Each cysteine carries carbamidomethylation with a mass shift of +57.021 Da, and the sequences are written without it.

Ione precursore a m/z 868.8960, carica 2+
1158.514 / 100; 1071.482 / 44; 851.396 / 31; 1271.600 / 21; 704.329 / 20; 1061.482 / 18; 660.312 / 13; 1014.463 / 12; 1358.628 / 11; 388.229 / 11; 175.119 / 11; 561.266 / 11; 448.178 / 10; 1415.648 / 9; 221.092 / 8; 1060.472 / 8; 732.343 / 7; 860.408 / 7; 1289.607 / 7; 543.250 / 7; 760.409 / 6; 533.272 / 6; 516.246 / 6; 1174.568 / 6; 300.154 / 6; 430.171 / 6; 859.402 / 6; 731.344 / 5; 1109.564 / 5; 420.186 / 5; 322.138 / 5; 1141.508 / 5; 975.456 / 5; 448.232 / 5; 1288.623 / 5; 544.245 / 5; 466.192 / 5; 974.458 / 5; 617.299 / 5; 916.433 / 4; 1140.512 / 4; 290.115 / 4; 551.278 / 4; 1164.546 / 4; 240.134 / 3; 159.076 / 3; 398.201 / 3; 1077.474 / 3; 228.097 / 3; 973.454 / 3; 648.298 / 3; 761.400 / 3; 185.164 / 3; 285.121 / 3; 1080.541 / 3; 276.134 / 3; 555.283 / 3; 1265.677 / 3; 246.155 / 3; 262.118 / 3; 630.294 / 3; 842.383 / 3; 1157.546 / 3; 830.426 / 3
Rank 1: none found

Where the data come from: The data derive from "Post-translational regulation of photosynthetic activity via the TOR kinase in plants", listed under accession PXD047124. In terms of species, the sample is from Nicotiana benthamiana. Experimental condition: material: leaf; treatment: biotin labelling; extract: streptavidin enrichment of biotinylated proteins. The proteins were cleaved with trypsin. The spectra come from Q Exactive, and fragmentation was by HCD.